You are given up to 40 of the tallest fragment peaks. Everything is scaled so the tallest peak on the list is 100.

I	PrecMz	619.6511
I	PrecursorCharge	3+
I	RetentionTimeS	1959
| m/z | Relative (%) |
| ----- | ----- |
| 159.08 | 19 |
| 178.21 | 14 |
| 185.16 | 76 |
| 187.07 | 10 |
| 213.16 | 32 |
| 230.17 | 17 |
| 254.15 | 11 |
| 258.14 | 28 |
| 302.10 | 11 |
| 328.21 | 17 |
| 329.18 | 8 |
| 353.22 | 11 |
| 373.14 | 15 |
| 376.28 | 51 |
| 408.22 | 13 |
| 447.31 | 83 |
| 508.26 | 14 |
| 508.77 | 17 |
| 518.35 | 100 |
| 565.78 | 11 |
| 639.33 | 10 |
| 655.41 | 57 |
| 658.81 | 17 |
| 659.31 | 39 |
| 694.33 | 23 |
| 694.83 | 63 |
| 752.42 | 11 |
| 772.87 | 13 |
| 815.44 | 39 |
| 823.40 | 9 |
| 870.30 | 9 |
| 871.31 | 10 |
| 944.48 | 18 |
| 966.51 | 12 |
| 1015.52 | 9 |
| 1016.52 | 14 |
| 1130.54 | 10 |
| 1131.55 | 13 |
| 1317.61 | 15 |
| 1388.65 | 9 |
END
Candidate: VLTGVAGEDAEC[Carbamidomethyl]HAAK[TMT6plex]
Certainty: confident
PTMs: carbamidomethylation on C12 and a TMT 6/10/11-plex tag on K16; Elemental formula: C75[13C]4H130N21[15N]O27S; Theoretical neutral mass: 1855.9301 Da; Precursor error: +0.7 ppm; Matched intensity: 75%; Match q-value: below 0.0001; Protein: Importin-7 (Ipo7, Q9EPL8); Residues: 725-740; Protein's organism: Mus musculus
Marked peaks: 376.28 = y1 +K[TMT6plex], 447.31 = y2 +A, 518.35 = y3 +A, 655.41 = y4 +H, 328.21 = y4^2+, 815.44 = y5 +C[Carbamidomethyl], 408.22 = y5^2+, 944.48 = y6 +E, 1015.52 = y7 +A, 508.26 = y7^2+, 1130.54 = y8 +D, 565.78 = y8^2+, 658.81 = y10^2+ +GE, 694.33 = y11^2+ +A, 213.16 = b2 +VL, 353.22 = b4-18, 185.16 = a2, 159.08 = internal-TG, 187.07 = internal-GE, 258.14 = internal-TGV, 302.10 = internal-GED, 329.18 = internal-TGVA, 373.14 = internal-AGED, 230.17 = whole tag, 508.77 = y7^2+ iso1, 1131.55 = y8 iso1

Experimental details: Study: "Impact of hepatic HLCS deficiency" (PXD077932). The sample derives from Mus musculus. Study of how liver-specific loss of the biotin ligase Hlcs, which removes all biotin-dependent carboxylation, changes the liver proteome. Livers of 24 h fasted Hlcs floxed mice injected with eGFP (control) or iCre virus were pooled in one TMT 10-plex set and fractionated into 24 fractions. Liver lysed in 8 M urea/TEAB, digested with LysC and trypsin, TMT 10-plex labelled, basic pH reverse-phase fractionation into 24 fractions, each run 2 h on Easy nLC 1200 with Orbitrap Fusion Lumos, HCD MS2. Experimental condition: run type: fraction series; material: liver; genotype: Hlcs floxed; time: 24 h fasted; tmt mix: eGFP-injected control and iCre-injected Hlcs liver knockout; fraction: 12. Digestion of the proteins employed trypsin. Mass spectrometer Orbitrap Fusion Lumos, fragmentation HCD.